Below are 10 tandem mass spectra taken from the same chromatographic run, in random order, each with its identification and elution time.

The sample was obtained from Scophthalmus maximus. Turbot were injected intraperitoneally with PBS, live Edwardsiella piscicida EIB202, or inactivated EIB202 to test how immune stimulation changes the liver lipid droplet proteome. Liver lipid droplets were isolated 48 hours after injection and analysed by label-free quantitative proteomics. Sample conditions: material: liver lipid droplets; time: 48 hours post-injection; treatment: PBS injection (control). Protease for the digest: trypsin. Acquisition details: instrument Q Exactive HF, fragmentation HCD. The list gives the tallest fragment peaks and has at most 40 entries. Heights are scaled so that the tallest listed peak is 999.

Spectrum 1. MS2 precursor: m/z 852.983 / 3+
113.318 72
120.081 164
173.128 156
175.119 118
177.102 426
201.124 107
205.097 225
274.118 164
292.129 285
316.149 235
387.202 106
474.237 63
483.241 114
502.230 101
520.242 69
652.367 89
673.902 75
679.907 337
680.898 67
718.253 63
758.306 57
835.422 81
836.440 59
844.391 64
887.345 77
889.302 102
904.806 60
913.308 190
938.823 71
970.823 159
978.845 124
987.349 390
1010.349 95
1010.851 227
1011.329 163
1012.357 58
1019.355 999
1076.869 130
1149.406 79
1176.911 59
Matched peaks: imm(F) (120.081), int SL-CO (173.128), y1 (175.119), a2 (177.102), int SL (201.124), b2 (205.097), b3-H2O (274.118), b3 (292.129), int SLD (316.149), b4-H2O (387.202), y4 (483.241), b5-H2O (502.230), b5 (520.242), y6 (758.306), y7 (887.345), y15-NH3++ (904.806), y15++ (913.308), y16-CH4SO++ (938.823), y16++ (970.823), y17-CH4SO++ (987.349), y17-H2O++ (1010.349), y17-NH3++ (1010.851), y17++ (1019.355), y18++ (1076.869), y9 (1149.406), y20++ (1176.911)
Peptide candidates:
* GFSLDPN[+0.9840]GQSC[+57.0215]EDM[+15.9949]DEC[+57.0215]DGNHR (prob. 98%)
Elution time: 20.6 minutes

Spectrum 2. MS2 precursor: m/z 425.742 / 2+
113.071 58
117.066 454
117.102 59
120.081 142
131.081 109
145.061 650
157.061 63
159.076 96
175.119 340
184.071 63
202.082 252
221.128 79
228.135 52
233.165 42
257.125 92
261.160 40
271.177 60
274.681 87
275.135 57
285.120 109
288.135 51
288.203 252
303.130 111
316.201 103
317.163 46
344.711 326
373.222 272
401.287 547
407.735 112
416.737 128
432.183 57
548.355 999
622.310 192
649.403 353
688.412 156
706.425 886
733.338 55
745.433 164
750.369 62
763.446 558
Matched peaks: a2 (117.066), imm(F) (120.081), int GT-CO (131.081), b2 (145.061), int GT (159.076), y1 (175.119), b3-H2O (184.071), b3 (202.082), int FL-CO (233.165), int FL (261.160), y2-NH3 (271.177), y4++ (274.681), a4 (275.135), b4-H2O (285.120), y2 (288.203), b4 (303.130), y5-H2O++ (316.201), y6-H2O++ (344.711), y7-H2O++ (373.222), y3 (401.287), parent-H2O++ (416.737), b5-H2O (432.183), y4 (548.355), y5 (649.403), y6-H2O (688.412), y6 (706.425), y7-H2O (745.433), y7 (763.446)
Peptide candidates:
* SGGTFLLR (prob. 99%)
Elution time: 28.2 minutes

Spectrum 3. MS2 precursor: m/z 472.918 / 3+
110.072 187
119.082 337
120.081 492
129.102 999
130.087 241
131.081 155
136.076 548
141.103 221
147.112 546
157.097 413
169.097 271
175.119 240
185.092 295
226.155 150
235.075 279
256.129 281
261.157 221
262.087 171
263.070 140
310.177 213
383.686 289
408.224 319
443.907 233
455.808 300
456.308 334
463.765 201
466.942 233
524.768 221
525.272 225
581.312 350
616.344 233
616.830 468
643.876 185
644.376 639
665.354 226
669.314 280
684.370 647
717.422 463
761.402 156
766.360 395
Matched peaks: y1-H2O (129.102), y1-NH3 (130.087), imm(Y) (136.076), y1 (147.112), a2 (157.097), b2 (185.092), b3 (256.129), y2 (310.177), y6++ (383.686), b5-H2O (408.224), y12+++ (443.907), y9++ (524.768), y9++ isotope (525.272), y10++ (581.312), y11++ (616.830), y12++ (665.354), y5 (669.314), y6 (766.360)
Peptide candidates:
* SPALGPKPPMMYK (prob. 99%)
Elution time: 25.4 minutes

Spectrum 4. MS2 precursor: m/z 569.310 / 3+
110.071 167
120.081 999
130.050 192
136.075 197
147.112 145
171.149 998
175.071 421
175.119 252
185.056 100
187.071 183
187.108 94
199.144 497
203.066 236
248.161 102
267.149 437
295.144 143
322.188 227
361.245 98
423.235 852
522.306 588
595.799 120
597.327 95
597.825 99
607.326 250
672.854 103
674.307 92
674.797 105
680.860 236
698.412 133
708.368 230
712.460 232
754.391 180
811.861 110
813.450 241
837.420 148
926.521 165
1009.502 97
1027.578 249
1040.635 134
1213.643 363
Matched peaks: imm(H) (110.071), imm(F) (120.081), y1 (147.112), a2 (171.149), int DS-CO (175.071), int DS-H2O (185.056), int GE (187.071), b2 (199.144), int DS (203.066), y2 (248.161), int FF-CO (267.149), int FF (295.144), y3 (361.245), y11++ (607.326), y12++ (680.860), y6 (698.412), y13++ (754.391), y7 (813.450), y8 (926.521), y9 (1027.578), y11 (1213.643)
Peptide candidates:
* VVFFGETLDSHILTK (prob. 99%)
Elution time: 58.2 minutes

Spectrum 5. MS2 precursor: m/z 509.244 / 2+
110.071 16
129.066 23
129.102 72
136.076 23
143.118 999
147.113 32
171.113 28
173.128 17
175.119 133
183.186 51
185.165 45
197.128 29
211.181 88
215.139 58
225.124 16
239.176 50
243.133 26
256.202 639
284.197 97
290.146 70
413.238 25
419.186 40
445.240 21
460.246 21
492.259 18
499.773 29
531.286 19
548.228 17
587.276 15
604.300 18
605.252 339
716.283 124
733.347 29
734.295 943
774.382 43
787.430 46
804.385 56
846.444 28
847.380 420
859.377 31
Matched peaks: a1 (143.118), b1 (171.113), y1 (175.119), int LE-CO (215.139), int LE-H2O (225.124), int LE (243.133), a2 (256.202), b2 (284.197), y2 (290.146), b3 (413.238), y3 (419.186), y4 (548.228), y5 (605.252), y6-H2O (716.283), y6 (734.295), y7 (847.380)
Peptide candidates:
* [+57.0215]-LLEGEEDR (prob. 85%)
Elution time: 9.8 minutes

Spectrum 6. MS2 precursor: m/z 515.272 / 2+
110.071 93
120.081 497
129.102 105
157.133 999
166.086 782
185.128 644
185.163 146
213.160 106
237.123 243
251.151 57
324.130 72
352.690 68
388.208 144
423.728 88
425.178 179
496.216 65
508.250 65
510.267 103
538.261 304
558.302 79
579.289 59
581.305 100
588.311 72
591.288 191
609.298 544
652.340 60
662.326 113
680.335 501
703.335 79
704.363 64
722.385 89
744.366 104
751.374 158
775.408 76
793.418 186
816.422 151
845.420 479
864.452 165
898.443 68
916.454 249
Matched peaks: imm(H) (110.071), imm(F) (120.081), a2 (157.133), y1 (166.086), b2 (185.128), y2 (237.123), int HI (251.151), int GEH (324.130), b7-H2O++ (352.690), b8-H2O++ (388.208), b9-H2O++ (423.728), int TGEH (425.178), y5 (558.302), a6 (581.305), b6-H2O (591.288), b6 (609.298), b7-H2O (704.363), b7 (722.385), y7 (744.366), b8-H2O (775.408), b8 (793.418), y8 (845.420), b9 (864.452), y9-H2O (898.443), y9 (916.454)
Peptide candidates:
* LATGEHIAAF (prob. 99%)
Elution time: 30.4 minutes

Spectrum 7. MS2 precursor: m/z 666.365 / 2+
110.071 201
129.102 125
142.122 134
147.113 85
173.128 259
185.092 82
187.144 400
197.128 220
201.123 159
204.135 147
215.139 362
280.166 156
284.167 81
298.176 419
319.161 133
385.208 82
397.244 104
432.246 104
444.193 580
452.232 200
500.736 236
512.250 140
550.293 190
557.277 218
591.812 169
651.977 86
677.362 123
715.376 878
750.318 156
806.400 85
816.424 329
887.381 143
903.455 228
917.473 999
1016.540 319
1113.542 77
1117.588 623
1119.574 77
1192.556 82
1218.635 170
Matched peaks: y1-H2O (129.102), y1 (147.113), int TV-CO (173.128), a2 (187.144), b2-H2O (197.128), int TV (201.123), y2 (204.135), b2 (215.139), b3-H2O (298.176), y3 (319.161), b4-H2O (397.244), y4 (432.246), int PWLD (512.250), y10-H2O++ (550.293), y6 (715.376), y7 (816.424), y8 (917.473), y9 (1016.540), y10 (1117.588), y11 (1218.635)
Peptide candidates:
* ITTVTTPWLDGK (prob. 99%)
Elution time: 45.1 minutes

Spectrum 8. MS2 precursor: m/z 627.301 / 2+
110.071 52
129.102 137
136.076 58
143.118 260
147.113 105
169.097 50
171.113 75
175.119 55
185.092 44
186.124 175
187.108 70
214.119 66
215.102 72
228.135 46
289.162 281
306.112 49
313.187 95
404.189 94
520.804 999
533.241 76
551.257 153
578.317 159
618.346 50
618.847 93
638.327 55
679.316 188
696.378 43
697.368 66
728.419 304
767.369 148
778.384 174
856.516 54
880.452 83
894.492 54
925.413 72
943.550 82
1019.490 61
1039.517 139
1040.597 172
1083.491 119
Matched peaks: a2 (143.118), b2 (171.113), y1 (175.119), b3 (228.135), y2 (289.162), int GTM[+15.9949] (306.112), y3 (404.189), y9-H2O++ (533.241), y4 (551.257), y5 (679.316), y6 (778.384), y7 (925.413), y9-CH4SO (1019.490), y9 (1083.491)
Peptide candidates:
* GIGTM[+15.9949]VQFN[+0.9840]NR (prob. 95%)
Elution time: 22.7 minutes

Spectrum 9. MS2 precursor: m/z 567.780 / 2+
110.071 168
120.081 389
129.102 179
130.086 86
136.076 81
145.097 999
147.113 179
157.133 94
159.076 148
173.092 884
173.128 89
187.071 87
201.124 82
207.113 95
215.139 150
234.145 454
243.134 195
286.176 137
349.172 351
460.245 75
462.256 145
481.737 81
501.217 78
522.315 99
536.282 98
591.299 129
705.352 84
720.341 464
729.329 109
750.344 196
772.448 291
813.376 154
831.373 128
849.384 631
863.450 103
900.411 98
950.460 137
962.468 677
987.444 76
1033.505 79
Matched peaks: y1-H2O (129.102), y1-NH3 (130.086), a2 (145.097), y1 (147.113), b2 (173.092), int LE-CO (215.139), y2 (234.145), int LE (243.134), b3 (286.176), y3 (349.172), y4 (462.256), y8++ (481.737), int LEEE (501.217), y5 (591.299), y6 (720.341), y7-H2O (831.373), y7 (849.384), y8 (962.468), y9 (1033.505)
Peptide candidates:
* TALEEEIN[+0.9840]SK (prob. 99%)
Elution time: 13.7 minutes

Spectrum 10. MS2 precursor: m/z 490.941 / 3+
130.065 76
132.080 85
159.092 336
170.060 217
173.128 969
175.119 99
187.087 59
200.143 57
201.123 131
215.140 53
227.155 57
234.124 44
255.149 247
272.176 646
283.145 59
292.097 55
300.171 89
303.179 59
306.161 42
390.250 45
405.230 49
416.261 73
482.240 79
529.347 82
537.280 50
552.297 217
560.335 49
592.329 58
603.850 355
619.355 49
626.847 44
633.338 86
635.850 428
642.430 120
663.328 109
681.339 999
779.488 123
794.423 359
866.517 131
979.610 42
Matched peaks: a2 (173.128), y1 (175.119), b2 (201.123), int SGM[+15.9949] (292.097), y3 (303.179), y7++ (390.250), y4 (416.261), y5 (529.347), y11-CH4SO++ (560.335), y11++ (592.329), y12-CH4SO++ (603.850), y12-H2O++ (626.847), y12++ (635.850), y6 (642.430), y7 (779.488), y8 (866.517), y9 (979.610)
Peptide candidates:
* SISGM[+15.9949]LSHLLLGAR (prob. 99%)
Elution time: 54.1 minutes